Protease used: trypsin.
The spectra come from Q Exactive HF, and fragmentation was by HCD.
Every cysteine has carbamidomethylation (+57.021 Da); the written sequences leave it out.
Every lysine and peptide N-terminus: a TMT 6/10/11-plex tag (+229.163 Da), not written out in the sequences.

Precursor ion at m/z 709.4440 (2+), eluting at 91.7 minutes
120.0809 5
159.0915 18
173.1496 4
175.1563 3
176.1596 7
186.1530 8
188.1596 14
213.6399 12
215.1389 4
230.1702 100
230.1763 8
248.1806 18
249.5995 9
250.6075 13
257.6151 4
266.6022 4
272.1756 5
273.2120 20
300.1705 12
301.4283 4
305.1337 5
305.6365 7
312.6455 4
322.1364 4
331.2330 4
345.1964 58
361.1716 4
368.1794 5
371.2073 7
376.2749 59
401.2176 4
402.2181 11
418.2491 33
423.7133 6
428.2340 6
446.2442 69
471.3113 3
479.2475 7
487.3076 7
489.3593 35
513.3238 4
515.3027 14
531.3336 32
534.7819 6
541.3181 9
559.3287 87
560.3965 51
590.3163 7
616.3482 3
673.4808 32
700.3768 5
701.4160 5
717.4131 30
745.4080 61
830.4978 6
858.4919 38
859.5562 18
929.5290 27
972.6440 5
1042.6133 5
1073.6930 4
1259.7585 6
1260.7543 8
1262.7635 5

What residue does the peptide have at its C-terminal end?
K = lysine.

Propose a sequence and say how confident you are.
DTLWLALK
Conf.: confident, 99%
Alternative assignments: nothing close

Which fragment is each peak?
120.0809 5 n/a
159.0915 18 immonium W
173.1496 4 n/a
175.1563 3 n/a
176.1596 7 n/a
186.1530 8 n/a
188.1596 14 n/a
213.6399 12 n/a
215.1389 4 int TL
230.1702 100 tag ion
230.1763 8 n/a
248.1806 18 n/a
249.5995 9 n/a
250.6075 13 n/a
257.6151 4 n/a
266.6022 4 n/a
272.1756 5 int LW-CO
273.2120 20 n/a
300.1705 12 int LW
301.4283 4 n/a
305.1337 5 n/a
305.6365 7 n/a
312.6455 4 n/a
322.1364 4 n/a
331.2330 4 n/a
345.1964 58 b1
361.1716 4 n/a
368.1794 5 n/a
371.2073 7 int WLA
376.2749 59 y1
401.2176 4 int TLW
402.2181 11 n/a
418.2491 33 a2
423.7133 6 n/a
428.2340 6 b2-H2O
446.2442 69 b2
471.3113 3 n/a
479.2475 7 n/a
487.3076 7 n/a
489.3593 35 y2
513.3238 4 n/a
515.3027 14 n/a
531.3336 32 a3
534.7819 6 n/a
541.3181 9 b3-H2O
559.3287 87 b3
560.3965 51 y3
590.3163 7 n/a
616.3482 3 n/a
673.4808 32 y4
700.3768 5 n/a
701.4160 5 n/a
717.4131 30 a4
745.4080 61 b4
830.4978 6 a5
858.4919 38 b5
859.5562 18 y5
929.5290 27 b6
972.6440 5 y6
1042.6133 5 b7
1073.6930 4 y7
1259.7585 6 n/a
1260.7543 8 n/a
1262.7635 5 n/a

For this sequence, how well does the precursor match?
The theoretical m/z is 709.4446, which gives an error of -0.8 ppm.